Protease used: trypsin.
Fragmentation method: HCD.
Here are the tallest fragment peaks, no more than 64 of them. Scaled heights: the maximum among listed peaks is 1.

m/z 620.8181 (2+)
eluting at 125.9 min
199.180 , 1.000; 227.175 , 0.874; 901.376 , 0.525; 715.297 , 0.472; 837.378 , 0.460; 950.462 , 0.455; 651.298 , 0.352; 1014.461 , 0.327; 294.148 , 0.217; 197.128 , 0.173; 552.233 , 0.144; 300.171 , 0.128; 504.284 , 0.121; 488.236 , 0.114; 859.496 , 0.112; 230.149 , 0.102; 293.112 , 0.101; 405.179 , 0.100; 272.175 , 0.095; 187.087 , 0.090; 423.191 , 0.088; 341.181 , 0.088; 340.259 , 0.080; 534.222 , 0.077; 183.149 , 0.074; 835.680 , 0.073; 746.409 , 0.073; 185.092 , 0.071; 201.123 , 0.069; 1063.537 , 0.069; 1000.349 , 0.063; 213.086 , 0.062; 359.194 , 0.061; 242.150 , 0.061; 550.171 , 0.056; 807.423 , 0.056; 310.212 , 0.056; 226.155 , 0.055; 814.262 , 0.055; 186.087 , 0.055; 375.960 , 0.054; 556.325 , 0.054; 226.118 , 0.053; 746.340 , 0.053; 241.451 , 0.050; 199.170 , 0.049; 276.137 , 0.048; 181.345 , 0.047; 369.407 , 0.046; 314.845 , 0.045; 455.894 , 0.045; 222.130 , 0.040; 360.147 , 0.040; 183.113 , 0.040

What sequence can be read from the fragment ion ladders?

A neutral mass of 1239.622 Da follows from the precursor at m/z 620.8181 with charge 2+.

y ions read from the C-terminal end; the starting point is water plus a proton (19.018):
y2 294.148: +275.130 = a gap consistent with F + Q, or K + M(+15.99)
y3 423.191: +129.043 = E
y4 552.233: +129.042 = E
y5 715.297: +163.064 = Y
y6 901.376: +186.079 = W
y7 1014.461: +113.085 = L/I
From the last y ion to the intact peptide (MH+): 226.17 = a gap consistent with L/I + L/I

The b series is read from the N-terminus and starts from a proton (1.007):
b2 227.175: +226.168 = a gap consistent with L/I + L/I
b3 340.259: +113.084 = L/I

So far the sequence reads [226.168]LWYEE[275.130], with masses in place of the unread parts. L = Leu or Ile.

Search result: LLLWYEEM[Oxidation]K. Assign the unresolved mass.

226.168 = LL (calculated 226.168)
275.130 = M[Oxidation]K (calculated 275.130)
Total: 1239.621 Da calculated, 1239.622 Da from the precursor.

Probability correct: 0.99
Peak annotations: 199.180: a2 | 227.175: b2 | 901.376: y6 | 715.297: y5 | 837.378: y6-CH4SO | 950.462: y7-CH4SO | 651.298: y5-CH4SO | 1014.461: y7 | 294.148: y2 | 552.233: y4 | 300.171: internal-LW | 488.236: y4-CH4SO | 230.149: y2-CH4SO | 293.112: internal-YE | 405.179: y3-H2O | 272.175: internal-LW-CO | 423.191: y3 | 340.259: b3 | 534.222: y4-H2O | 359.194: y3-CH4SO | 276.137: y2-H2O